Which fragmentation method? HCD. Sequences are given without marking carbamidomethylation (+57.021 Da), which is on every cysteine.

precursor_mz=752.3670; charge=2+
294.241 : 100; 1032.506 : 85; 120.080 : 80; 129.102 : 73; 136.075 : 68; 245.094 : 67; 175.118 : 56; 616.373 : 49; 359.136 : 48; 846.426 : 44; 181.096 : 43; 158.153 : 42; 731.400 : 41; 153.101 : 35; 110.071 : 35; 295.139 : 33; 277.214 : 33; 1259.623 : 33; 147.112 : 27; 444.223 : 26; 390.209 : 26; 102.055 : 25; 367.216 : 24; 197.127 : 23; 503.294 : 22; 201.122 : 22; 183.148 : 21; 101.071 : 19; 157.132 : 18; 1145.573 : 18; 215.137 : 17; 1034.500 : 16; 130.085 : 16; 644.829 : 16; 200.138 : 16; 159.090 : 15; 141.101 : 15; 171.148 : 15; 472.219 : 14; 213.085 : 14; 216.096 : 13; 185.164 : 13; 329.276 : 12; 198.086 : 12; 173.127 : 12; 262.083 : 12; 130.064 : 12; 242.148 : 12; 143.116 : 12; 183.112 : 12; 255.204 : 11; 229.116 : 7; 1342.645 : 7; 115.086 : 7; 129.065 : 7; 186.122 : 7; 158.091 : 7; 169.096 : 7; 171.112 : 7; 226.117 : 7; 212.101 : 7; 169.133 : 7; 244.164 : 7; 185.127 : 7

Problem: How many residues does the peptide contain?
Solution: Peptide length = 12 residues.

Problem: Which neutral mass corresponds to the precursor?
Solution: 1502.719 Da, i.e. (m/z − 1.00728) × 2.

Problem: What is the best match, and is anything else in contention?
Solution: PM(ox)NIWDDIITNR (almost certain)

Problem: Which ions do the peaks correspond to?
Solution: 175.118 = y1 +R, 390.209 = y3 +TN, 503.294 = y4 +I, 616.373 = y5 +I, 731.400 = y6 +D, 846.426 = y7 +D, 1032.506 = y8 +W, 1259.623 = y10 +NI, 245.094 = b2 +PM(ox), 359.136 = b3 +N, 472.219 = b4 +I, 158.091 = y1-NH3, 181.096 = b2-CH4SO, 295.139 = b3-CH4SO, 444.223 = a4, 159.090 = imm. W

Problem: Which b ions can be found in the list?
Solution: b2, b3 and b4.

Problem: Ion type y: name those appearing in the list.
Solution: y1, y3, y4, y5, y6, y7, y8 and y10.